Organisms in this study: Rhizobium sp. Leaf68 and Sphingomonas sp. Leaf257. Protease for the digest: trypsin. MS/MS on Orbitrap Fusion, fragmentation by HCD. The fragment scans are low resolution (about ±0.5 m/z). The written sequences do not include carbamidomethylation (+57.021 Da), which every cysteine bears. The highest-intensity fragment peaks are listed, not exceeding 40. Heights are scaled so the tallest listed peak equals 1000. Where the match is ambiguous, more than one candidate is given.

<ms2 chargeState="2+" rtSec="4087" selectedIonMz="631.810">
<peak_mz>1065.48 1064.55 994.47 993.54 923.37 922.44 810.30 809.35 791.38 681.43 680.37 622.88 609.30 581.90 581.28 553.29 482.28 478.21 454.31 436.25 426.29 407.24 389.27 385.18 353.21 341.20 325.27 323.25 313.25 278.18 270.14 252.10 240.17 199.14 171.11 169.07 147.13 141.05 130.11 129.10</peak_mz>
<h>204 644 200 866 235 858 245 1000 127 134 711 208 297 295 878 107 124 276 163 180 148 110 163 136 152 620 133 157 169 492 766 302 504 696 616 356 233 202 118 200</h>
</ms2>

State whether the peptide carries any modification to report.
No.

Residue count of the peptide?
12 residues.

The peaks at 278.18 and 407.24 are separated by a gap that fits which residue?
The gap amounts to 129.06; the matching residue is glutamate (E) at residue mass 129.04.

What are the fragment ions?
147.13 → y(1)
278.18 → y(2)
407.24 → y(3)
478.21 → y(4)
609.30 → y(5)
680.37 → y(6)
809.35 → y(7)
922.44 → y(8)
993.54 → y(9)
1064.55 → y(10)
581.28 → y(11)++
199.14 → b(2)
270.14 → b(3)
341.20 → b(4)
454.31 → b(5)
129.10 → y(1)-H2O
389.27 → y(3)-H2O
791.38 → y(7)-H2O
252.10 → b(3)-H2O
323.25 → b(4)-H2O
436.25 → b(5)-H2O
171.11 → a(2)
313.25 → a(4)
426.29 → a(5)
622.88 → parent-H2O++
681.43 → y(6) isotope
810.30 → y(7) isotope
923.37 → y(8) isotope
994.47 → y(9) isotope
1065.48 → y(10) isotope

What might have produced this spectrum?
TPAALEAMAEMK
Estimated confidence: 99%

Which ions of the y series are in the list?
y1, y2, y3, y4, y5, y6, y7, y8, y9, y10 and y11.

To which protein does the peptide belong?
2-dehydro-3-deoxy-phosphogluconate aldolase (eda, A0ABU5LP26, Sphingomonas sanguinis), residues 46 to 57 (other genes whose proteins hold it: 1).

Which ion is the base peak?
You are looking at y(7) at m/z 809.35, which corresponds to the last 7 residues (EAMAEMK), charge 1+.